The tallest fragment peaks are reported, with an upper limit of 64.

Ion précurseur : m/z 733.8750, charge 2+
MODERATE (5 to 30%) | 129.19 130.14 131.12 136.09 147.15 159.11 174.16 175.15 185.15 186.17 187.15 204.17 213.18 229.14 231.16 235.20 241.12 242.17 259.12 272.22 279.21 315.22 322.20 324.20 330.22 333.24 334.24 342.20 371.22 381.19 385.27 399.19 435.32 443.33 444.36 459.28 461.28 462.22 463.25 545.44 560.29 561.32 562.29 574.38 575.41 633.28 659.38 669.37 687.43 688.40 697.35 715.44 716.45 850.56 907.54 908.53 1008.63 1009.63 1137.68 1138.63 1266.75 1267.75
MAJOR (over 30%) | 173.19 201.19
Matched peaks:
| m/z | ion |
|---|---|
| 147.15 | y1 +K |
| 204.17 | y2 +G |
| 333.24 | y3 +E |
| 461.28 | y4 +Q |
| 574.38 | y5 +L |
| 687.43 | y6 +I |
| 850.56 | y7 +Y |
| 907.54 | y8 +G |
| 1008.63 | y9 +T |
| 1137.68 | y10 +E |
| 1266.75 | y11 +E |
| 201.19 | b2 +TV |
| 330.22 | b3 +E |
| 459.28 | b4 +E |
| 560.29 | b5 +T |
| 129.19 | y1-H2O |
| 315.22 | y3-H2O |
| 443.33 | y4-H2O |
| 444.36 | y4-NH3 |
| 669.37 | y6-H2O |
| 173.19 | a2 |
| 136.09 | Y immonium |
| 462.22 | y4 13C |
| 575.41 | y5 13C |
| 688.40 | y6 13C |
| 908.53 | y8 13C |
| 1009.63 | y9 13C |
| 1138.63 | y10 13C |
| 1267.75 | y11 13C |
Candidate: TVEETGYILQEGK
Posterior probability: 0.99
Formula: C64H103N15O24 | Monoisotopic mass: 1465.7300 Da | Explained intensity: 64% | Bond coverage: 11 of 12 | Species: Trypanosoma brucei | Observed mass: 1465.735 Da | Residues whose order the peaks leave open: T1-V2

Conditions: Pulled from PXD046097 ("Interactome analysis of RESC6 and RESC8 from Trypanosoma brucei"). The sample was prepared from Trypanosoma brucei. Sample conditions: strain: procyclic form 29-13; material: mitochondrial extract; extract: streptavidin pulldown of biotinylated proteins; genotype: RESC8-TurboID, RESC14 RNAi. Cleaved with trypsin. MS/MS on Orbitrap Fusion Lumos, fragmentation by HCD. Fragment m/z values are accurate only to about 0.5.